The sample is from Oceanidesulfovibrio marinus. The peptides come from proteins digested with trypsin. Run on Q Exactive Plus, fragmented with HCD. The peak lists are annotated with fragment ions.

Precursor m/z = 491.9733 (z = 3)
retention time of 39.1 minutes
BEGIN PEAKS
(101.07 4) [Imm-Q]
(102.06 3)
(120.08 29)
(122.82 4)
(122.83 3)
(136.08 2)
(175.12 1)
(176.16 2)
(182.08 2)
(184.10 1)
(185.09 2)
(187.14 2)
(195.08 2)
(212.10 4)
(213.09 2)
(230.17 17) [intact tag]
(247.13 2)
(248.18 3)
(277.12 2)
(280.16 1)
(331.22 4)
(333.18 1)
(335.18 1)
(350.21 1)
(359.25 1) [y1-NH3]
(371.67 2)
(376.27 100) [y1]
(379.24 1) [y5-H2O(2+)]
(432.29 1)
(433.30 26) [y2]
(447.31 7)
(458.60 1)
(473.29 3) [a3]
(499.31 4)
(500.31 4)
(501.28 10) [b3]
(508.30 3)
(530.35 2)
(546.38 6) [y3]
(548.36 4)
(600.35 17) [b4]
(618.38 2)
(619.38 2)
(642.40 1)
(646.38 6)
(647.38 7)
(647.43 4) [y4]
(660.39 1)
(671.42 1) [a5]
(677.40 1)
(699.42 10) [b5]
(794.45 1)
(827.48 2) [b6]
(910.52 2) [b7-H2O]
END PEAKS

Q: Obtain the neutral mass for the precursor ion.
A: 1472.898 Da [(m/z − 1.00728) × 3].

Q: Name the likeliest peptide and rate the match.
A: [+229.1629]-VGDVVQTLGK[+229.1629]
Reliability: almost certain, 99%

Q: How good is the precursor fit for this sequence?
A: The theoretical value, m/z 491.9729, yields a relative error of +0.8 ppm.

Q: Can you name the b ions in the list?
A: b3, b4, b5 and b6.

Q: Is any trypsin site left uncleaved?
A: No site was missed.